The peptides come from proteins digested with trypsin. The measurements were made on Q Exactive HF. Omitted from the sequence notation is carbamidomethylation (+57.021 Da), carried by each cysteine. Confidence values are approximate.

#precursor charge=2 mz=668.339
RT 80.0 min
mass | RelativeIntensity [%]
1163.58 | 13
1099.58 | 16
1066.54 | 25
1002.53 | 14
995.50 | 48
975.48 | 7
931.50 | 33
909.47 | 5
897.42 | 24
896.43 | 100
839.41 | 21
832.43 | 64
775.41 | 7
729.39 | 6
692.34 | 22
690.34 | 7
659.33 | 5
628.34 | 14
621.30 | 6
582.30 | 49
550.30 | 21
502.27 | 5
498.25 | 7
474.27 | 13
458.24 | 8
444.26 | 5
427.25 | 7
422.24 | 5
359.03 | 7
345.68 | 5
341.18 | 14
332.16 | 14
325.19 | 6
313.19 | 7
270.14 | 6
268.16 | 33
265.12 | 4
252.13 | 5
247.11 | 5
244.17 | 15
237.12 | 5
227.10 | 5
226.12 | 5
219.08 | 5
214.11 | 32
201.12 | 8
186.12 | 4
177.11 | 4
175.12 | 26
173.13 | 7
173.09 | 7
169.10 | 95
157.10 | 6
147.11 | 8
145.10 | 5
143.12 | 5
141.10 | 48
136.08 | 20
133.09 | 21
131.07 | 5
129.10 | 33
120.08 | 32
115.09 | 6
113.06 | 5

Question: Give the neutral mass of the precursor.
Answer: That works out to 1334.663 Da: (m/z − 1.00728) × 2.

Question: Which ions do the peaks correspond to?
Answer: 175.12: y1 +R; 474.27: y4 +GLE; 621.30: y5 +M(+15.99); 692.34: y6 +A; 839.41: y7 +F; 896.43: y8 +G; 995.50: y9 +V; 498.25: y9++; 1163.58: y11 +PA; 582.30: y11++; 173.09: b2 +AT; 270.14: b3 +P; 341.18: b4 +A; 628.34: y6-CH4SO; 775.41: y7-CH4SO; 832.43: y8-CH4SO; 931.50: y9-CH4SO; 1002.53: y10-CH4SO; 1099.58: y11-CH4SO; 550.30: y11-CH4SO++; 252.13: b3-H2O; 422.24: b5-H2O; 145.10: a2; 313.19: a4; 659.33: precursor-H2O++; 268.16: PAV internal; 325.19: PAVG internal; 120.08: Imm-F

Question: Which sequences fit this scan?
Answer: ATPAVGFAM(+15.99)GLER
Chance of being right: 99%

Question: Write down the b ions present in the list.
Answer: b2, b3 and b4.

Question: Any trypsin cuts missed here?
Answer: None were missed.

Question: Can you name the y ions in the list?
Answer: y1, y4, y5, y6, y7, y8, y9 and y11.